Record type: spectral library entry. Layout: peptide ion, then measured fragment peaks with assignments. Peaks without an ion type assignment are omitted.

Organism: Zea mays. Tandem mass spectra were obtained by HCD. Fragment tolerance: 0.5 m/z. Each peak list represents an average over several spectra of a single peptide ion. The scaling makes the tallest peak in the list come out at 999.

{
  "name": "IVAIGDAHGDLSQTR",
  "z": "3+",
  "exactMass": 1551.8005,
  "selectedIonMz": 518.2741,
  "mz_values": [157.1, 175.1, 185.2, 213.2, 276.2, 284.2, 457.4, 475.4, 491.4, 492.9, 550.4, 578.9, 604.4, 605.5, 626.3, 630.4, 635.5, 671.0, 702.4, 719.5, 720.6, 776.5, 913.6, 914.5, 984.6, 1156.6, 1157.5],
  "intensity_values": [280, 258, 854, 316, 85, 115, 472, 121, 127, 305, 117, 590, 365, 73, 60, 68, 365, 999, 104, 252, 283, 879, 389, 73, 136, 240, 91],
  "ann": ["y1-H2O", "y1", "a2", "b2", "y2", "b3", "y8^2+", "b10^2+", "y4", "y9^2+", "y10^2+", "y11^2+", "y5", "y5 iso1", "y12-H2O^2+", "b13-H2O^2+", "y12^2+", "y13^2+", "y6-NH3", "y6", "y14^2+", "y7", "y8", "y8 iso1", "y9", "y11", "y11 iso1"]
}
Confidence in the match: 0.99

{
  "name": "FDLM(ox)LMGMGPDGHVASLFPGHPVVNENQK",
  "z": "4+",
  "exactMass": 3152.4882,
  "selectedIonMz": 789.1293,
  "mz_values": [147.1, 235.1, 245.1, 263.1, 358.2, 376.3, 377.3, 389.3, 464.4, 523.3, 524.4, 561.3, 608.4, 610.1, 625.4, 632.4, 636.4, 683.6, 731.6, 732.6, 783.6, 796.7, 819.2, 829.4, 830.6, 840.5, 859.7, 868.7, 910.5, 927.5, 928.6, 965.8, 1064.6, 1071.8, 1100.4, 1121.7, 1194.0, 1218.7, 1219.6],
  "intensity_values": [90, 96, 89, 180, 212, 310, 74, 85, 183, 206, 89, 71, 93, 375, 306, 150, 119, 113, 216, 75, 129, 508, 211, 96, 99, 369, 78, 169, 92, 999, 375, 76, 128, 74, 144, 83, 71, 224, 139],
  "ann": ["y1", "a2", "b2-H2O", "b2", "b3-H2O", "b3", "b3 iso1", "y3", "y8^2+", "b4", "b4 iso1", "y10^2+", "a5", "y11^2+", "y17^3+", "y5", "b5", "y12^2+", "y6", "y6 iso1", "y14^2+", "y23^3+", "y15^2+", "b16-H2O^2+", "y7", "y24^3+", "y16-H2O^2+", "y16^2+", "y8-NH3", "y8", "y8 iso1", "y18^2+", "y9", "y20^2+", "y21^2+", "y10", "y23^2+", "y11", "y11 iso1"]
}
Confidence in the match: 0.90

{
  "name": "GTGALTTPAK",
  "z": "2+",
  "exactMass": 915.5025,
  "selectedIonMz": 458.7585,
  "mz_values": [131.1, 141.1, 147.1, 159.1, 198.0, 200.2, 216.0, 218.1, 259.1, 315.2, 416.2, 517.3, 518.2, 630.5, 631.3, 701.3, 758.4, 759.4],
  "intensity_values": [299, 867, 295, 676, 295, 133, 113, 194, 135, 999, 263, 382, 152, 255, 92, 100, 284, 170],
  "ann": ["a2", "b2-H2O", "y1", "b2", "b3-H2O", "y2-H2O", "b3", "y2", "a4 or y5^2+", "y3", "y4", "y5", "y5 iso1", "y6", "y6 iso1", "y7", "y8", "y8 iso1"]
}
Confidence in the match: 0.99